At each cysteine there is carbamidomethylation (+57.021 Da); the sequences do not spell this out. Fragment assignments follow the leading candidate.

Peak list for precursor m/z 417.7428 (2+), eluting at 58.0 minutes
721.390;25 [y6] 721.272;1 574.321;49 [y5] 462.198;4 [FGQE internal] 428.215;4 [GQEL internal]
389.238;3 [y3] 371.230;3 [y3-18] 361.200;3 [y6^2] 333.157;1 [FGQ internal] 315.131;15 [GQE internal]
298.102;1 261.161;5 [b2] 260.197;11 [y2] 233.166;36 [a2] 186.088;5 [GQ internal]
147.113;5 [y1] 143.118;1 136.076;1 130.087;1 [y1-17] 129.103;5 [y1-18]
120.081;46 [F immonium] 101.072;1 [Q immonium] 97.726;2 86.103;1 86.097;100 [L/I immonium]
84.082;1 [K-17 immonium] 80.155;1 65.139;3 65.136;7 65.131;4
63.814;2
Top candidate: LFGQELK
Confidence in the match: 0.98
Other contenders: none in contention
Modifications: none
Mass error: +7.6 ppm
Share of listed intensity explained: 93%
Bond coverage: 5 of 6
Protein: Vitellogenin (NEMVEDRAFT_v1g205229, A7S177)
Neutral mass: 833.471 Da

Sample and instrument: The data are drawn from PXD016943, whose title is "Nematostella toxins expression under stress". The sample comes from Nematostella vectensis. The sample: material: whole polyps (3 females pooled); strain: North Carolina population; treatment: control (20 °C, normal conditions). The digest was prepared with trypsin. Data were collected with HCD fragmentation on Q Exactive.